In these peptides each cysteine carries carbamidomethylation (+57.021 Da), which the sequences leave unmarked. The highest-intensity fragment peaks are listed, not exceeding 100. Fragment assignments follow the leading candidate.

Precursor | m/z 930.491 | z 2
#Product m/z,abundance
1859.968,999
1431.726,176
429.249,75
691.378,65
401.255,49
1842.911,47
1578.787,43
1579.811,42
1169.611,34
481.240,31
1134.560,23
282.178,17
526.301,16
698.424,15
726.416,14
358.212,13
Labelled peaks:
481.240 → y4
691.378 → y6 +PI
1134.560 → y11
1431.726 → y14 +PTV
1578.787 → y15 +F
282.178 → b3 +APL
429.249 → b4 +F
526.301 → b5 +P
726.416 → b7 +TV
401.255 → a4
698.424 → a7
1859.968 → prec
358.212 → int. PLF
Putative IDs: {"APLFPTVNGSGQPINYGK": "90%"}
Molecular formula: C85H130N22O25; Protein match: TonB-linked outer membrane protein, SusC/RagA family (SAMN05444388_101374, A0A1M5GE35); Observed mass: 1858.967 Da; Stretches of unproven order: A1-L3, T6-V7, N8-Q12, P13-I14, N15-K18

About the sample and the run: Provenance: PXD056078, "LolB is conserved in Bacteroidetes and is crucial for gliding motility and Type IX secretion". organism=Flavobacterium johnsoniae. Proteins were cut into peptides with trypsin. Source instrument: timsTOF Pro.